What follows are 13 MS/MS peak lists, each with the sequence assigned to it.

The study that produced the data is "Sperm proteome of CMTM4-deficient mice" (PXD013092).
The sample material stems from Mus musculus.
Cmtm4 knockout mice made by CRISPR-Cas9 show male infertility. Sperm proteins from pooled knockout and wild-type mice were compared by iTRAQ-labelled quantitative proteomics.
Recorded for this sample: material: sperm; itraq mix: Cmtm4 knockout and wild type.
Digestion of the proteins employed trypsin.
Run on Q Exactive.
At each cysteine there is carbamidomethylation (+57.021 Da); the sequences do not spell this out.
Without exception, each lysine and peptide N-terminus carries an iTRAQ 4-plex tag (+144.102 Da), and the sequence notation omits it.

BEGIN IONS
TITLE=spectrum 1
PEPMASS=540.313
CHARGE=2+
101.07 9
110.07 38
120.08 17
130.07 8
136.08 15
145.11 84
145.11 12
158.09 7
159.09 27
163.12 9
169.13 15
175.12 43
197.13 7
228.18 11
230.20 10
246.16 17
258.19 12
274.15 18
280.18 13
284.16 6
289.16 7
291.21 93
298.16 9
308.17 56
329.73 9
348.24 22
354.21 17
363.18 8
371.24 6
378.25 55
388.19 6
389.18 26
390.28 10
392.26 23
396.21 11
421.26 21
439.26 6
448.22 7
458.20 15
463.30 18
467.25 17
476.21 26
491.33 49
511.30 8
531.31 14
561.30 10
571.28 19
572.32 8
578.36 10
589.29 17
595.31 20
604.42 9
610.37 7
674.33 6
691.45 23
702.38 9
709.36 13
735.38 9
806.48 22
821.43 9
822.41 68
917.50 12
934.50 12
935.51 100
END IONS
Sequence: EDSILSK, 0.99
PTMs: only the fixed ones
Matched intensity: 39%
Peaks accounted for: 145.11 cleaved tag | 246.16 a1 | 274.15 b1 | 291.21 y1 | 378.25 y2 | 389.18 b2 | 448.22 a3 | 458.20 b3-H2O | 476.21 b3 | 491.33 y3 | 531.31 prec-H2O++ | 561.30 a4 | 571.28 b4-H2O | 589.29 b4 | 604.42 y4 | 691.45 y5 | 702.38 b5 | 806.48 y6

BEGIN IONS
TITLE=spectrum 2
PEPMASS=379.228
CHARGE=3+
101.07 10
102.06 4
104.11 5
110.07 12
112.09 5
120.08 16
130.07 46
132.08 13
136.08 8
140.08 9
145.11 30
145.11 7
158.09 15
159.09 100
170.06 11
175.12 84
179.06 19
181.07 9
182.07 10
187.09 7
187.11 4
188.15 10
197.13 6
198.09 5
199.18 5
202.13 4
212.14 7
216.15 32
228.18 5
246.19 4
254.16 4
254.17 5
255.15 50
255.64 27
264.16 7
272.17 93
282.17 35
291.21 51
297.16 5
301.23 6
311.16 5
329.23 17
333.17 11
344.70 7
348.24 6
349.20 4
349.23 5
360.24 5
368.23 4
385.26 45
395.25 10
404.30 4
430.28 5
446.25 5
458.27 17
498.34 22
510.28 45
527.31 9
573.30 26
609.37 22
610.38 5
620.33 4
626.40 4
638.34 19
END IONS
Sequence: HLDQIIPR, 0.99
PTMs: only the fixed ones
Matched intensity: 50%
Peaks accounted for: 101.07 immonium Q | 110.07 immonium H | 112.09 immonium R-NH3 | 145.11 cleaved tag | 158.09 y1-NH3 | 175.12 y1 | 254.16 y2-H2O | 254.17 a1 | 255.15 y2-NH3 | 255.64 b3++ | 272.17 y2 | 282.17 b1 | 311.16 b4-NH3++ | 368.23 y3-NH3 | 385.26 y3 | 395.25 b2 | 498.34 y4 | 510.28 b3 | 609.37 y5-NH3 | 620.33 b4-H2O | 626.40 y5 | 638.34 b4

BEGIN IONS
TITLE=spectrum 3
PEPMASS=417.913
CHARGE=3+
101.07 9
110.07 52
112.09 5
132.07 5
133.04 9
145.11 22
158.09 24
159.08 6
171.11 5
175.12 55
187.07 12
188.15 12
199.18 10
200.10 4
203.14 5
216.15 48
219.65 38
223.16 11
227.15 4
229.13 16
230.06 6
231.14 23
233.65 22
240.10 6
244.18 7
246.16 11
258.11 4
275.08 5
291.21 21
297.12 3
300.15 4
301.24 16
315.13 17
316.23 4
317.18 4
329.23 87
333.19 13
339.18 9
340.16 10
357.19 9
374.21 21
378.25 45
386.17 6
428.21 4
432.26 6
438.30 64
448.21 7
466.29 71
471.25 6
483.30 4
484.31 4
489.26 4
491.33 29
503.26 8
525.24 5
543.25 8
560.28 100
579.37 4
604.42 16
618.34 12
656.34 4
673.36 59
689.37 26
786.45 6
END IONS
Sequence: AIHIIGEQAR, 0.99
PTMs: only the fixed ones
Matched intensity: 70%
Peaks accounted for: 101.07 immonium Q | 110.07 immonium H | 112.09 immonium R-NH3 | 145.11 cleaved tag | 158.09 y1-NH3 | 159.08 internal GE-CO | 171.11 internal IG | 175.12 y1 | 187.07 internal GE | 188.15 a1 | 200.10 internal QA | 216.15 b1 | 229.13 y2-NH3 | 233.65 b3++ | 240.10 internal EQ-H2O | 246.16 y2 | 258.11 internal EQ | 297.12 internal GEQ-H2O | 300.15 internal IGE | 301.24 a2 | 315.13 internal GEQ | 329.23 b2 | 357.19 y3-NH3 | 374.21 y3 | 386.17 internal GEQA | 428.21 internal IGEQ | 438.30 a3 | 466.29 b3 | 503.26 y4 | 543.25 y5-NH3 | 560.28 y5 | 579.37 b4 | 656.34 y6-NH3 | 673.36 y6 | 786.45 y7

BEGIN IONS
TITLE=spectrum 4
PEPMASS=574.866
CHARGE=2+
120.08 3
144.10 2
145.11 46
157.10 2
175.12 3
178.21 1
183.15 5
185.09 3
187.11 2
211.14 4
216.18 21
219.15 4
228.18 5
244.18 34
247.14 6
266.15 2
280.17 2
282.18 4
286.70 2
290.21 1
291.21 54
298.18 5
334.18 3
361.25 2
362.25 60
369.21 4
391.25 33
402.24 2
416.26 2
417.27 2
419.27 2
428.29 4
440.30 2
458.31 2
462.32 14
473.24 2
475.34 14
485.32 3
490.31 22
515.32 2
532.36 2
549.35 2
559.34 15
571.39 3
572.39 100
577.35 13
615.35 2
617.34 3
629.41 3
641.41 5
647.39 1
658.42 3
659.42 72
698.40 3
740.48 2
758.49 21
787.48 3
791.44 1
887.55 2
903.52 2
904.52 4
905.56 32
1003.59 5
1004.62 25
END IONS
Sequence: VFVSPLAK, 0.99
PTMs: only the fixed ones
Matched intensity: 87%
Peaks accounted for: 120.08 immonium F | 145.11 cleaved tag | 157.10 internal SP-CO | 183.15 internal PL-CO | 185.09 internal SP | 187.11 internal VS | 211.14 internal PL | 216.18 a1 | 219.15 internal FV-CO | 244.18 b1 | 247.14 internal FV | 280.17 internal SPL-H2O | 282.18 internal PLA | 286.70 y4++ | 291.21 y1 | 298.18 internal SPL | 334.18 internal FVS | 362.25 y2 | 369.21 internal SPLA | 391.25 b2 | 458.31 y3-NH3 | 462.32 a3 | 475.34 y3 | 490.31 b3 | 549.35 a4 | 559.34 b4-H2O | 572.39 y4 | 577.35 b4 | 641.41 y5-H2O | 659.42 y5 | 740.48 y6-H2O | 758.49 y6 | 787.48 b6 | 887.55 y7-H2O | 905.56 y7

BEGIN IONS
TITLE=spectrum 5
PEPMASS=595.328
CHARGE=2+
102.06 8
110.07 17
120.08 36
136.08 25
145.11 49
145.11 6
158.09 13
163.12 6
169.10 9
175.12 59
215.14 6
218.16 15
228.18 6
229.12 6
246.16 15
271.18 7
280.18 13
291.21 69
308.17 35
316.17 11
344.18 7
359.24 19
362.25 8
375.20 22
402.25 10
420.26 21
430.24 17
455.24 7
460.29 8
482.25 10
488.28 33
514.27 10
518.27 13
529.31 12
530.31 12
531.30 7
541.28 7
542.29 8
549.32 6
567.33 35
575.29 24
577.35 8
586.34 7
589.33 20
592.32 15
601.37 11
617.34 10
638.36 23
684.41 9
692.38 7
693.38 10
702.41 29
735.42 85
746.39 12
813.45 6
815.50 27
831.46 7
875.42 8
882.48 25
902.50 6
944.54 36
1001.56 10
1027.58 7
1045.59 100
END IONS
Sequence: YFPAFEK, 0.99
PTMs: only the fixed ones
Matched intensity: 39%
Peaks accounted for: 102.06 immonium E | 120.08 immonium F | 136.08 immonium Y | 145.11 cleaved tag | 280.18 a1 | 291.21 y1 | 308.17 b1 | 316.17 internal FPA | 402.25 y2-H2O | 420.26 y2 | 455.24 b2 | 549.32 y3-H2O | 567.33 y3 | 638.36 y4 | 735.42 y5 | 882.48 y6

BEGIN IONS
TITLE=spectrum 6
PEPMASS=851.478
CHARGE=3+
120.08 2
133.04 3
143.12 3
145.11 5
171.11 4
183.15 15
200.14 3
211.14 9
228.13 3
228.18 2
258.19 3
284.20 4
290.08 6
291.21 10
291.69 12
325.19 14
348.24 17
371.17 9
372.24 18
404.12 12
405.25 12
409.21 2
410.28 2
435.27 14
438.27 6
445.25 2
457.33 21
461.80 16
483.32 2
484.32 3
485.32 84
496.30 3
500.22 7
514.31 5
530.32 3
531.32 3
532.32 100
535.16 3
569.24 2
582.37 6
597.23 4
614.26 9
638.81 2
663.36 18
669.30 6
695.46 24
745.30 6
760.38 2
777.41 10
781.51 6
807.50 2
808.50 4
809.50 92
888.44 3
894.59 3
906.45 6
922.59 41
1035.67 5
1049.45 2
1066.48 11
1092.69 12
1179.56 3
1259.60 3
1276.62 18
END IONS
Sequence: LNLPINIIGLAPLCENMPSGK, 0.99
PTMs: only the fixed ones
Matched intensity: 89%
Peaks accounted for: 133.04 immonium C(cam) | 143.12 internal IG-CO | 145.11 cleaved tag | 171.11 internal IG | 183.15 internal LP-CO | 200.14 internal NL-CO | 211.14 internal LP | 228.13 internal NL | 258.19 b1 | 284.20 internal IIG | 290.08 internal CE | 291.21 y1 | 325.19 internal NLP | 348.24 y2 | 371.17 internal PLC | 372.24 b2 | 404.12 internal CEN | 435.27 y3 | 438.27 internal NLPI | 457.33 a3 | 485.32 b3 | 500.22 internal PLCE | 514.31 y4-H2O | 532.32 y4 | 535.16 internal CENM | 582.37 b4 | 614.26 internal PLCEN | 638.81 y10++ | 663.36 y5 | 695.46 b5 | 745.30 internal PLCENM | 760.38 y6-NH3 | 777.41 y6 | 781.51 a6 | 809.50 b6 | 888.44 y7-H2O | 894.59 a7 | 906.45 y7 | 922.59 b7 | 1035.67 b8 | 1049.45 y8-NH3 | 1066.48 y8 | 1092.69 b9 | 1179.56 y9 | 1259.60 y10-NH3 | 1276.62 y10

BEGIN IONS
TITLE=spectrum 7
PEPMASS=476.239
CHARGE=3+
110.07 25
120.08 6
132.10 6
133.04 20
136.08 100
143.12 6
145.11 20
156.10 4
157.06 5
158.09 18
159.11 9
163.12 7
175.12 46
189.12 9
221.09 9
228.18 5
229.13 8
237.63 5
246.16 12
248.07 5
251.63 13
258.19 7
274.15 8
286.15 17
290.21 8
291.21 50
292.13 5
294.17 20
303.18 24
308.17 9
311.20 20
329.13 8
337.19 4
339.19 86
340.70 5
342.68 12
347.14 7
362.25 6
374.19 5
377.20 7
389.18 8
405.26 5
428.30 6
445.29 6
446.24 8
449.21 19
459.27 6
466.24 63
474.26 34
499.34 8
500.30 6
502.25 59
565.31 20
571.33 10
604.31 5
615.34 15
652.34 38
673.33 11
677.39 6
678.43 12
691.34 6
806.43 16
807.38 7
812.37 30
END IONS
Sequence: GHYLCSVYGAR, 0.99
PTMs: only the fixed ones
Matched intensity: 69%
Peaks accounted for: 110.07 immonium H | 133.04 immonium C(cam) | 136.08 immonium Y | 145.11 cleaved tag | 158.09 y1-NH3 | 175.12 y1 | 221.09 internal YG | 229.13 y2-NH3 | 246.16 y2 | 248.07 internal CS | 251.63 b3++ | 286.15 y3-NH3 | 292.13 internal YGA | 303.18 y3 | 308.17 b4++ | 311.20 a2 | 329.13 internal CSV-H2O | 339.19 b2 | 347.14 internal CSV | 449.21 y4-NH3 | 466.24 y4 | 474.26 a3 | 502.25 b3 | 565.31 y5 | 615.34 b4 | 652.34 y6 | 812.37 y7

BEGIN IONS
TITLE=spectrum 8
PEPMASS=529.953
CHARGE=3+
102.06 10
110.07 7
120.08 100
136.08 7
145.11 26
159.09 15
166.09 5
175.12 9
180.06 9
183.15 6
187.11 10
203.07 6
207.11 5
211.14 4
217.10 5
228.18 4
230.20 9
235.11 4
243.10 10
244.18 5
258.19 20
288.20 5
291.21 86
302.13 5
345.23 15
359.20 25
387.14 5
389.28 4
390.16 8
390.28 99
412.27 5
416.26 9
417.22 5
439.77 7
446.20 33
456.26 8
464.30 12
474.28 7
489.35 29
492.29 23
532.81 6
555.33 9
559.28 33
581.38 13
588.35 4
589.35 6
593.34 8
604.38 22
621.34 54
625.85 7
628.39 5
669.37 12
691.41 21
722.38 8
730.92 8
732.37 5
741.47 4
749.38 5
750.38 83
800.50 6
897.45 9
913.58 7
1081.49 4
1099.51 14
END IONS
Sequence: ISFEEFSDVVK, 0.99
PTMs: only the fixed ones
Matched intensity: 68%
Peaks accounted for: 102.06 immonium E | 120.08 immonium F | 145.11 cleaved tag | 203.07 internal SD | 207.11 internal SF-CO | 217.10 internal SF-H2O | 230.20 a1 | 235.11 internal SF | 258.19 b1 | 291.21 y1 | 302.13 internal SDV | 345.23 b2 | 390.28 y2 | 464.30 a3 | 474.28 b3-H2O | 489.35 y3 | 492.29 b3 | 593.34 a4 | 604.38 y4 | 621.34 b4 | 691.41 y5 | 722.38 a5 | 732.37 b5-H2O | 750.38 b5 | 897.45 b6 | 1081.49 b8-H2O | 1099.51 b8

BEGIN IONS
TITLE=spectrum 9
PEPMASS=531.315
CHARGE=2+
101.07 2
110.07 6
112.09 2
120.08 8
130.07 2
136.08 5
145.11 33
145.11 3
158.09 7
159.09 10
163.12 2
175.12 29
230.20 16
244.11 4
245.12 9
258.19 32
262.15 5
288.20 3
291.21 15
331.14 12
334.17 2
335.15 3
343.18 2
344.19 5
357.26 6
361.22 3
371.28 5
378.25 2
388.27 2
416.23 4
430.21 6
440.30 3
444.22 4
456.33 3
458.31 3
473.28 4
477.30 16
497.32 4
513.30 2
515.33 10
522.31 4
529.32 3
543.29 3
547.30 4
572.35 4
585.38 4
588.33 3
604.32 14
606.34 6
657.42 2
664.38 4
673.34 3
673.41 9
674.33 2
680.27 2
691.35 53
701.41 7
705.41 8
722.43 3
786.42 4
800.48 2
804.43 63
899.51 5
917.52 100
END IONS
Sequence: LISGWVSR, 0.99
PTMs: only the fixed ones
Matched intensity: 61%
Peaks accounted for: 112.09 immonium R-NH3 | 145.11 cleaved tag | 158.09 y1-NH3 | 159.09 immonium W | 175.12 y1 | 230.20 a1 | 244.11 internal GW | 245.12 y2-NH3 | 258.19 b1 | 262.15 y2 | 331.14 internal SGW | 343.18 internal GWV | 344.19 y3-NH3 | 361.22 y3 | 371.28 b2 | 430.21 internal SGWV | 440.30 b3-H2O | 444.22 internal ISGW | 458.31 b3 | 497.32 b4-H2O | 515.33 b4 | 522.31 prec-H2O++ | 547.30 y4 | 604.32 y5 | 673.34 y6-H2O | 673.41 a5 | 674.33 y6-NH3 | 691.35 y6 | 701.41 b5 | 786.42 y7-H2O | 800.48 b6 | 804.43 y7

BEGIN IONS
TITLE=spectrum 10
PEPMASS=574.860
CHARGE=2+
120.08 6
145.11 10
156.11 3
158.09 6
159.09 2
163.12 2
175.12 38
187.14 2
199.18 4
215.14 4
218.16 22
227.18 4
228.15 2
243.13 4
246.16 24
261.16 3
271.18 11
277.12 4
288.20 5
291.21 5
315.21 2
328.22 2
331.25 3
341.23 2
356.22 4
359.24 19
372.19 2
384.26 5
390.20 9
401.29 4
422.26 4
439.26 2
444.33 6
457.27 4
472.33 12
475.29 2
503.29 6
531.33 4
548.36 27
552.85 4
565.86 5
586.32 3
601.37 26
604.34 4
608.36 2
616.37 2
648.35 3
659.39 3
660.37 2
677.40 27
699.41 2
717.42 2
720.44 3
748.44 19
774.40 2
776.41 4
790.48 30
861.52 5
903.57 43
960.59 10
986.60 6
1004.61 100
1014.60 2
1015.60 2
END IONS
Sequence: TLIEFLLR, 0.99
PTMs: only the fixed ones
Matched intensity: 70%
Peaks accounted for: 120.08 immonium F | 145.11 cleaved tag | 158.09 y1-NH3 | 175.12 y1 | 199.18 internal LI-CO | 215.14 internal IE-CO | 218.16 a1 | 227.18 internal LI | 243.13 internal IE | 246.16 b1 | 261.16 internal FL | 271.18 y2-NH3 | 277.12 internal EF | 288.20 y2 | 331.25 a2 | 341.23 b2-H2O | 356.22 internal LIE | 359.24 b2 | 372.19 internal IEF-H2O | 384.26 y3-NH3 | 390.20 internal IEF | 401.29 y3 | 444.33 a3 | 472.33 b3 | 503.29 internal LIEF | 531.33 y4-NH3 | 548.36 y4 | 565.86 prec-H2O++ | 601.37 b4 | 659.39 y5-H2O | 660.37 y5-NH3 | 677.40 y5 | 720.44 a5 | 748.44 b5 | 790.48 y6 | 861.52 b6 | 903.57 y7

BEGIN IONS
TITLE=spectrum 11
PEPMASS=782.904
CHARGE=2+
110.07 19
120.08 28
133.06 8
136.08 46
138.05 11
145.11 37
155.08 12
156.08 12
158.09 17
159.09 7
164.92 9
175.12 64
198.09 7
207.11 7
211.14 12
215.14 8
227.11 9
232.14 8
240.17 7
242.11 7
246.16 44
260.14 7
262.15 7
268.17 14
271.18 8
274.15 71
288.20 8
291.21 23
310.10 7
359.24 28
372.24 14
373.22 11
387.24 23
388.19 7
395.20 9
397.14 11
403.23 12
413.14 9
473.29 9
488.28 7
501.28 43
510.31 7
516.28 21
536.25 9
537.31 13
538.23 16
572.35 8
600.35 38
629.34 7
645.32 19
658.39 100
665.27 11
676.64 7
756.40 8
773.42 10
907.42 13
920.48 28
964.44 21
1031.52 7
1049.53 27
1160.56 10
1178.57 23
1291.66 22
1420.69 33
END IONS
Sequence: EIEEFDGLEALR, 0.99
PTMs: only the fixed ones
Matched intensity: 55%
Peaks accounted for: 120.08 immonium F | 145.11 cleaved tag | 158.09 y1-NH3 | 175.12 y1 | 246.16 a1 | 271.18 y2-NH3 | 274.15 b1 | 288.20 y2 | 359.24 y3 | 387.24 b2 | 488.28 y4 | 516.28 b3 | 645.32 b4 | 658.39 y6 | 773.42 y7 | 907.42 b6 | 920.48 y8 | 964.44 b7 | 1031.52 y9-H2O | 1049.53 y9 | 1160.56 y10-H2O | 1178.57 y10 | 1291.66 y11

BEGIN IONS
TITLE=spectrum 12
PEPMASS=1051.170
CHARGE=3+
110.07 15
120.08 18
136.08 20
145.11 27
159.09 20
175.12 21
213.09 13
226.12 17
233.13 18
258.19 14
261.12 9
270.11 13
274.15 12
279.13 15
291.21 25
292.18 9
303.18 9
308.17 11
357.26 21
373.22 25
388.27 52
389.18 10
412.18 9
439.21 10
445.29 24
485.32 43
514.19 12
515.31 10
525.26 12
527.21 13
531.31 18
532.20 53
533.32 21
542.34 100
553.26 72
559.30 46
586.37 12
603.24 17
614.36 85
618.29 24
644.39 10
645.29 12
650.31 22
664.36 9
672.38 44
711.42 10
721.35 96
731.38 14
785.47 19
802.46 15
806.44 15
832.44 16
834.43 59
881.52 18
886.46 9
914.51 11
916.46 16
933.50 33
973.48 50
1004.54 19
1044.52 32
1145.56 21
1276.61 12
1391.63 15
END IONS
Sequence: EVWLLETPQADDFWCEGEPYPGPK, 0.90
PTMs: only the fixed ones
Matched intensity: 33%
Peaks accounted for: 120.08 immonium F | 136.08 immonium Y | 145.11 cleaved tag | 159.09 immonium W | 274.15 b1 | 291.21 y1 | 373.22 b2 | 388.27 y2 | 412.18 internal PQAD | 445.29 y3 | 527.21 internal PQADD | 531.31 a3 | 542.34 y4 | 559.30 b3 | 644.39 a4 | 672.38 b4 | 785.47 b5 | 802.46 y6 | 914.51 b6

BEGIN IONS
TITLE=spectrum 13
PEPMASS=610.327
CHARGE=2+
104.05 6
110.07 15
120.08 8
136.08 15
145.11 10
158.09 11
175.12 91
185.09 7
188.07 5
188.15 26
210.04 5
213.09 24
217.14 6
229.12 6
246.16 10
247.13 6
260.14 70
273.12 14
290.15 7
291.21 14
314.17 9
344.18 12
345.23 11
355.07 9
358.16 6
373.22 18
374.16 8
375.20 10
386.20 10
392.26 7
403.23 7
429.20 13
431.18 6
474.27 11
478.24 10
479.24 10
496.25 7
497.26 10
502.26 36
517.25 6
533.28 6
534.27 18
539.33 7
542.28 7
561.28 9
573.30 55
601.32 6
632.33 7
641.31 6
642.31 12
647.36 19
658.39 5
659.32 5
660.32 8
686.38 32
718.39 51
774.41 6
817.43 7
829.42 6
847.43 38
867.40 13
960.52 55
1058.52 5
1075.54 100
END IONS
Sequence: DLEALMLDR, 0.99
PTMs: only the fixed ones
Matched intensity: 58%
Peaks accounted for: 104.05 immonium M | 145.11 cleaved tag | 158.09 y1-NH3 | 175.12 y1 | 229.12 internal LD | 260.14 b1 | 273.12 y2-NH3 | 290.15 y2 | 314.17 internal LEA | 345.23 a2 | 373.22 b2 | 386.20 y3-NH3 | 403.23 y3 | 474.27 a3 | 502.26 b3 | 517.25 y4-NH3 | 534.27 y4 | 573.30 b4 | 601.32 prec-H2O++ | 647.36 y5 | 658.39 a5 | 686.38 b5 | 718.39 y6 | 817.43 b6 | 829.42 y7-H2O | 847.43 y7 | 960.52 y8